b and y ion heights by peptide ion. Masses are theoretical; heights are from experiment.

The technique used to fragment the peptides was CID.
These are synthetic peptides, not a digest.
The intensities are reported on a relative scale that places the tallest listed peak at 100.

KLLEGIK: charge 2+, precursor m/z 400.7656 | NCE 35
672.429=100 "y6" / 559.345=62 "y5" / 317.218=25 "y3" / 484.313=23 "b4" / 654.419=20 "b6"
147.113=12 "y1" / 355.270=8 "b3" / 446.261=8 "y4" / 327.713=7 "b6^2+" / 242.186=6 "b2"
336.718=4 "y6^2+" / 260.197=2 "y2" / 541.334=2 "b5" / 242.660=1 "b4^2+" / 271.171=1 "b5^2+"

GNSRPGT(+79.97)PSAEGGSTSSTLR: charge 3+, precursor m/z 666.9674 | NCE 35
625.305=100 "y13^2+" / 865.437=99 "y9" / 567.732=68 "b11^2+" / 563.315=59 "y5" / 808.416=47 "y8"
751.394=41 "y7" / 476.283=39 "y4" / 750.293=36 "b7" / 596.243=29 "b12^2+" / 994.480=24 "y10"
533.262=22 "y11^2+" / 744.322=22 "y15^2+" / 847.346=22 "b8" / 805.826=17 "b17^2+" / 934.378=16 "b9"
503.211=15 "b10^2+" / 467.693=13 "b9^2+" / 569.279=13 "b6" / 715.812=12 "y14^2+" / 424.177=10 "b8^2+"
497.744=10 "y10^2+" / 415.205=9 "b4" / 1005.415=9 "b10" / 389.251=8 "y3" / 762.310=8 "b16^2+"
375.650=7 "b7^2+" / 718.794=7 "b15^2+" / 576.778=6 "y12^2+" / 914.415=6 "y18^2+" / 1134.458=6 "b11"
512.258=5 "b5" / 856.350=5 "b18^2+" / 433.222=4 "y9^2+" / 912.892=4 "b19^2+" / 1065.517=4 "y11"
238.645=3 "y4^2+" / 288.203=3 "y2" / 332.685=3 "y6^2+" / 404.712=3 "y8^2+" / 1152.549=3 "y12"
256.632=2 "b5^2+" / 285.143=2 "b6^2+" / 376.201=2 "y7^2+" / 971.437=2 "y19^2+" / 1191.479=2 "b12"
282.161=1 "y5^2+" / 792.849=1 "y16^2+" / 1248.500=1 "b13"

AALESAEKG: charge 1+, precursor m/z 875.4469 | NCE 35
672.320=100 "b7" / 543.277=62 "b6" / 491.246=52 "y5" / 800.415=34 "b8" / 733.373=30 "y7"
620.289=22 "y6" / 385.208=17 "b4" / 472.240=14 "b5" / 404.214=10 "y4" / 333.177=8 "y3"
804.410=4 "y8" / 256.166=2 "b3"

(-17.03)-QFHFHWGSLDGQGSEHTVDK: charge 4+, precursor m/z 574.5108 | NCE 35
566.243=100 "b15^3+" / 716.977=68 "b19^3+" / 462.256=53 "y4" / 633.959=52 "y17^3+" / 680.294=52 "b5"
715.331=51 "y14^2+" / 529.249=41 "y10^2+" / 740.823=41 "b13^2+" / 712.313=36 "b12^2+" / 505.717=33 "b8^2+"
539.250=28 "y15^3+" / 562.259=27 "b9^2+" / 619.773=27 "b10^2+" / 543.235=24 "b4" / 586.763=24 "y11^2+"
648.283=24 "b11^2+" / 396.167=23 "b3" / 686.821=23 "y13^2+" / 643.305=22 "y12^2+" / 808.371=21 "y15^2+"
433.690=20 "b6^2+" / 599.315=20 "y5" / 872.411=18 "y8" / 678.634=14 "b18^3+" / 728.357=14 "y6"
340.651=13 "b5^2+" / 436.709=13 "y8^2+" / 262.140=12 "y2" / 645.612=12 "b17^3+" / 523.229=11 "b14^3+"
679.645=11 "y18^3+" / 815.389=11 "y7" / 500.738=10 "y9^2+" / 391.511=9 "y11^3+" / 408.198=9 "y7^2+"
243.457=8 "y6^3+" / 361.208=8 "y3" / 475.211=8 "b12^3+" / 300.161=7 "y5^2+" / 866.373=7 "b6"
227.436=5 "b5^3+" / 429.205=5 "y12^3+" / 494.218=5 "b13^3+" / 584.936=5 "y16^3+" / 848.861=5 "b15^2+"
923.395=5 "b7" / 375.175=4 "b9^3+" / 413.517=4 "b10^3+" / 784.339=4 "b14^2+" / 1010.427=4 "b8"
1018.964=4 "y18^2+" / 259.108=3 "b2" / 291.475=3 "y8^3+" / 432.525=3 "b11^3+" / 458.216=3 "y13^3+"
1057.491=3 "y10" / 200.443=2 "y5^3+" / 231.632=2 "y4^2+" / 272.121=2 "b4^2+" / 289.463=2 "b6^3+"
337.480=2 "b8^3+" / 353.168=2 "y10^3+" / 364.682=2 "y6^2+" / 477.223=2 "y14^3+" / 876.900=2 "y16^2+"
917.390=2 "b16^2+" / 950.435=2 "y17^2+" / 181.108=1 "y3^2+" / 308.470=1 "b7^3+" / 334.161=1 "y9^3+"
1000.469=1 "y9" / 1017.448=1 "b18^2+" / 1123.511=1 "b9" / 1172.518=1 "y11"

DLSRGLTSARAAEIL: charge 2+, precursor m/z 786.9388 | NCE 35
729.425=100 "y14^2+" / 664.849=33 "b13^2+" / 721.392=13 "b14^2+" / 1101.626=11 "y11" / 672.404=10 "y6"
743.405=7 "b7" / 931.521=6 "y9" / 529.273=5 "b5" / 472.251=4 "b4" / 600.328=4 "b12^2+"
830.473=4 "y8" / 642.357=3 "b6" / 629.367=2 "y12^2+" / 901.474=2 "b9" / 1044.605=2 "y10"
551.317=1 "y11^2+"

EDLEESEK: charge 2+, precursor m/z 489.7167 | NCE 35
363.187=100 "y3" / 621.273=77 "y5" / 367.682=27 "y6^2+" / 358.161=18 "b3" / 734.357=16 "y6"
276.155=13 "y2" / 147.113=10 "y1" / 245.077=9 "b2" / 246.619=9 "y4^2+" / 492.230=7 "y4"
425.195=6 "y7^2+" / 849.384=5 "y7" / 311.140=4 "y5^2+" / 616.246=4 "b5" / 832.321=4 "b7"
703.278=3 "b6"

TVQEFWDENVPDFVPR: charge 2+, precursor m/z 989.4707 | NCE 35
730.388=100 "y6" / 1248.553=59 "b10" / 1706.770=16 "b14" / 1187.569=9 "y10" / 1607.701=8 "b13"
889.413=7 "y14^2+" / 1373.648=7 "y11" / 371.240=6 "y3" / 829.457=6 "y7" / 518.309=5 "y4"
943.500=4 "y8" / 1072.542=4 "y9" / 633.336=3 "y5" / 791.372=3 "b6" / 1149.485=3 "b9"
1520.717=3 "y12" / 605.293=2 "b5" / 906.399=2 "b7" / 1035.442=2 "b8"